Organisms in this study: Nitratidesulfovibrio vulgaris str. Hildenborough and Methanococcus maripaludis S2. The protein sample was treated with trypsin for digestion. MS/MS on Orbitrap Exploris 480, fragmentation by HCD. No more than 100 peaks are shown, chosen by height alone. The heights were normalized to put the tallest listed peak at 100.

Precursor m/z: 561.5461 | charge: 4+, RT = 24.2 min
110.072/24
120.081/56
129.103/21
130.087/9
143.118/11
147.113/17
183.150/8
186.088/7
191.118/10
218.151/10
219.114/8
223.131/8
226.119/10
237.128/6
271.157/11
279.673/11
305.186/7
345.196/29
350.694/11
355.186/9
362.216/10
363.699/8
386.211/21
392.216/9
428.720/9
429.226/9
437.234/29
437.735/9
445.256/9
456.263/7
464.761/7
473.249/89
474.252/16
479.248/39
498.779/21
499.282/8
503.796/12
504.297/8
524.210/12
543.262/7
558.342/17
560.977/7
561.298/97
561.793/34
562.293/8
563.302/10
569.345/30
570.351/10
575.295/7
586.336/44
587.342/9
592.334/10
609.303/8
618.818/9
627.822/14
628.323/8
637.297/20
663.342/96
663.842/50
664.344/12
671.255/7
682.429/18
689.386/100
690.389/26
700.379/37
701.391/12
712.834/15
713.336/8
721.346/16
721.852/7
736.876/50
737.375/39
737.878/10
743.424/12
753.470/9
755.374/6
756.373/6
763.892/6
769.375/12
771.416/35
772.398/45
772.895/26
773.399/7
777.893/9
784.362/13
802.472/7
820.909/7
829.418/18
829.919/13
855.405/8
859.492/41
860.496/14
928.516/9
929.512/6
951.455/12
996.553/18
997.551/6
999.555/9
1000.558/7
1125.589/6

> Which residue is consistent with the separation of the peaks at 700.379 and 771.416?
Gap of 71.037 observed, consistent with residue mass 71.037 for alanine (A).

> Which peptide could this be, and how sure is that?
SRTQLNAFAEEHGIPISSSAK [99%]

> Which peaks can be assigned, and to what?
| m/z | ion |
|---|---|
| 110.072 | immonium H |
| 120.081 | immonium F |
| 129.103 | y1-18 |
| 130.087 | y1-17 |
| 147.113 | y1 |
| 186.088 | NA internal |
| 191.118 | AF-28 internal |
| 218.151 | y2 |
| 219.114 | AF internal |
| 237.128 | b4^2+ |
| 305.186 | y3 |
| 345.196 | y7^2+ |
| 350.694 | b6^2+ |
| 386.211 | b7^2+ |
| 392.216 | y4 |
| 445.256 | a4 |
| 473.249 | b4 |
| 474.252 | b4 iso1 |
| 479.248 | y5 |
| 498.779 | y10^2+ |
| 499.282 | y10^2+ iso1 |
| 558.342 | a5 |
| 563.302 | y11^2+ |
| 586.336 | b5 |
| 587.342 | b5 iso1 |
| 592.334 | y6 |
| 618.818 | y12-18^2+ |
| 627.822 | y12^2+ |
| 628.323 | y12^2+ iso1 |
| 663.342 | y13^2+ |
| 663.842 | y13^2+ iso1 |
| 664.344 | y13^2+ iso2 |
| 689.386 | y7 |
| 690.389 | y7 iso1 |
| 700.379 | b6 |
| 712.834 | b13-17^2+ |
| 713.336 | b13-17^2+ iso1 |
| 721.346 | b13^2+ |
| 721.852 | b13^2+ iso1 |
| 736.876 | y14^2+ |
| 737.375 | y14^2+ iso1 |
| 737.878 | y14^2+ iso2 |
| 743.424 | a7 |
| 769.375 | b14-17^2+ |
| 771.416 | b7 |
| 772.398 | y15^2+ |
| 772.895 | y15^2+ iso1 |
| 773.399 | y15^2+ iso2 |
| 777.893 | b14^2+ |
| 802.472 | y8 |
| 820.909 | y16-17^2+ |
| 829.418 | y16^2+ |
| 829.919 | y16^2+ iso1 |
| 859.492 | y9 |
| 860.496 | y9 iso1 |
| 996.553 | y10 |
| 997.551 | y10 iso1 |
| 1125.589 | y11 |

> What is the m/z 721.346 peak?
m/z 721.346 is due to b13^2+, that is, the first 13 residues (SRTQLNAFAEEHG), charge 2+.